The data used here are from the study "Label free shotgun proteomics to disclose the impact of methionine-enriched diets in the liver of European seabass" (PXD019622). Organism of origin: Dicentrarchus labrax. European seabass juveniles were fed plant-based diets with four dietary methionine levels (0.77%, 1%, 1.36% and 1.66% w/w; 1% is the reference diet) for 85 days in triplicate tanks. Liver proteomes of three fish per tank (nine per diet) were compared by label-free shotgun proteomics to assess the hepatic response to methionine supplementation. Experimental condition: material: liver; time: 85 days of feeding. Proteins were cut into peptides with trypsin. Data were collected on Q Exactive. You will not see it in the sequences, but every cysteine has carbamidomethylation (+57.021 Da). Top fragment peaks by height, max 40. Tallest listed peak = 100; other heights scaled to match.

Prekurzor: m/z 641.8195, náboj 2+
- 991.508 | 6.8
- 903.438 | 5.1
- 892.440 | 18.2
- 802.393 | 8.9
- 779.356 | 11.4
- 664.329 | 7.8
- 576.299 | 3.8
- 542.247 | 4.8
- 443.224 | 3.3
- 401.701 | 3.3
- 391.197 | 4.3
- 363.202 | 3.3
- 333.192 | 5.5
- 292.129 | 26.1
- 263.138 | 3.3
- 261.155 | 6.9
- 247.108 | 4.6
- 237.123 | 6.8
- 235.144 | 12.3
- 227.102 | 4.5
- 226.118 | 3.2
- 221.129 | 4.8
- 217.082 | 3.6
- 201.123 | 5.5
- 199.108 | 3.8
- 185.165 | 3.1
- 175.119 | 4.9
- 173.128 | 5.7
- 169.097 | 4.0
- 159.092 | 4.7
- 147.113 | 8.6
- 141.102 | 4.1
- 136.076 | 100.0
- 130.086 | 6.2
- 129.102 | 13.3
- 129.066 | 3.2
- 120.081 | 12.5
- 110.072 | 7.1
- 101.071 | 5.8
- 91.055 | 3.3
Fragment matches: 147.113 (y1+); 333.192 (y2+); 664.329 (y5+); 779.356 (y6+); 892.440 (y7+); 991.508 (y8+); 129.066 (b2+); 292.129 (b3+); 391.197 (b4+); 129.102 (y1-H2O+); 130.086 (y1-NH3+); 101.071 (a2+); 363.202 (a4+); 217.082 (int. DT); 235.144 (int. YV-CO); 263.138 (int. YV); 136.076 (imm Y); 159.092 (imm W)
Interpretation: GAYVIDTETWK, 99%
Modified residues: none
Share of listed intensity explained: 68%
Bond coverage: 7 of 10
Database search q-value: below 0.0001
Stretches of unproven order: G1-A2, T7-T9